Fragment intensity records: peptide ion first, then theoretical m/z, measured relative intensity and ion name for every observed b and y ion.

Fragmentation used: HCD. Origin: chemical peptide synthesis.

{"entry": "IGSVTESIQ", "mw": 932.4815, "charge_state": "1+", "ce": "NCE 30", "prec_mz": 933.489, "peaks": [[147.076,999,"y1"],[258.145,360,"b3"],[260.160,480,"y2"],[347.193,180,"y3"],[357.213,250,"b4"],[458.261,250,"b5"],[476.235,160,"y4"],[577.283,190,"y5"],[587.304,230,"b6"],[674.336,260,"b7"],[787.420,200,"b8"]]}

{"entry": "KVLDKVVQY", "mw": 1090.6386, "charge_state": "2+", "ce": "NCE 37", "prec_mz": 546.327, "peaks": [[182.081,255,"y1"],[228.171,149,"b2"],[310.140,149,"y2"],[341.255,85,"b3"],[391.760,43,"b7++"],[409.208,43,"y3"],[455.790,21,"b8++"],[456.282,999,"b4"],[584.377,170,"b5"],[636.372,85,"y5"],[683.445,213,"b6"],[751.398,85,"y6"],[782.513,149,"b7"],[864.483,149,"y7"],[963.551,43,"y8"]]}

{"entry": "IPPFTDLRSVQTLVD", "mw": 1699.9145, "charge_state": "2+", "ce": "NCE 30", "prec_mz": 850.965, "peaks": [[211.144,270,"b2"],[233.113,80,"y2"],[308.197,20,"b3"],[447.245,10,"y4"],[455.265,10,"b4"],[573.312,70,"y10++"],[627.846,30,"b11++"],[671.340,20,"b6"],[678.370,410,"b12++"],[734.912,60,"b13++"],[745.896,20,"y13++"],[784.424,30,"b7"],[794.422,999,"y14++"],[917.505,20,"y8"],[1030.589,110,"y9"],[1126.625,10,"b10"],[1145.616,50,"y10"],[1246.664,50,"y11"],[1254.684,20,"b11"],[1355.732,30,"b12"],[1393.732,40,"y12"],[1468.816,20,"b13"],[1490.785,390,"y13"]]}